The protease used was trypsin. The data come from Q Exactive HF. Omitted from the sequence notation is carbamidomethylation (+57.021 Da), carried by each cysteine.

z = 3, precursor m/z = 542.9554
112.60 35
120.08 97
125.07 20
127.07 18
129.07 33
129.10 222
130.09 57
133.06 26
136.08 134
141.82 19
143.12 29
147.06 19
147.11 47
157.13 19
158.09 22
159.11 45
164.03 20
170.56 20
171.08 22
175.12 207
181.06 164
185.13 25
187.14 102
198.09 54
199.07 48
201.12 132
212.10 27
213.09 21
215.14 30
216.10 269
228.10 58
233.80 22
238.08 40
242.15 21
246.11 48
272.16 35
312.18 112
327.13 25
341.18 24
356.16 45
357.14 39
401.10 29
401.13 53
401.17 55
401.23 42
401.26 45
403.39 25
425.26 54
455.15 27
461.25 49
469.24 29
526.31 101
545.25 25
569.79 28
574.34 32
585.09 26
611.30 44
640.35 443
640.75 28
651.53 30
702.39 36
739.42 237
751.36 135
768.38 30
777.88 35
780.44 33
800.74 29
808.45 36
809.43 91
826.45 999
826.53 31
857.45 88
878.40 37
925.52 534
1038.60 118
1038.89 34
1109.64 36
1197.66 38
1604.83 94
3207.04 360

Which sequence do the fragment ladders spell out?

The neutral mass calculated from the precursor m/z 542.9554 and charge 3+ is 1625.844 Da.

Here is the y series, read from the C-terminus and starting from water plus a proton (19.018):
y1 175.12: +156.10 = R
y2 312.18: +137.06 = H
y3 425.26: +113.08 = L/I
y4 526.31: +101.05 = T
y5 640.35: +114.04 = N
y6 739.42: +99.07 = V
y7 826.45: +87.03 = S
y8 925.52: +99.07 = V
y9 1038.60: +113.08 = L/I
y10 1109.64: +71.04 = A
Between the last y ion and the whole peptide (MH+): 517.21 = unidentified residues

Partial sequence: [517.21 Da]ALVSVNTLHR. Leu and Ile weigh the same, so both are written L.

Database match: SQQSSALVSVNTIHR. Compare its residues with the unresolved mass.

SQQSS accounts for the 517.21 gap (calc. 517.213).
Peptide mass: 1625.849 Da (calculated).

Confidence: 0.99
Peak assignments: y(7) 826.45; y(8) 925.52; y(5) 640.35; b(2) 216.10; y(6) 739.42; y(1) 175.12; y(9) 1038.60; y(2) 312.18; internal TI-CO 187.14; y(4) 526.31; y(7)-NH3 809.43; internal SSA-H2O 228.10; y(3) 425.26; b(2)-H2O 198.09; internal SSA 246.11; b(2)-NH3 199.07; y(7)-H2O 808.45; y(10) 1109.64; internal SAL 272.16; internal TI 215.14; internal AL 185.13; b(3)-NH3 327.13; y(1)-NH3 158.09; internal AL-CO 157.13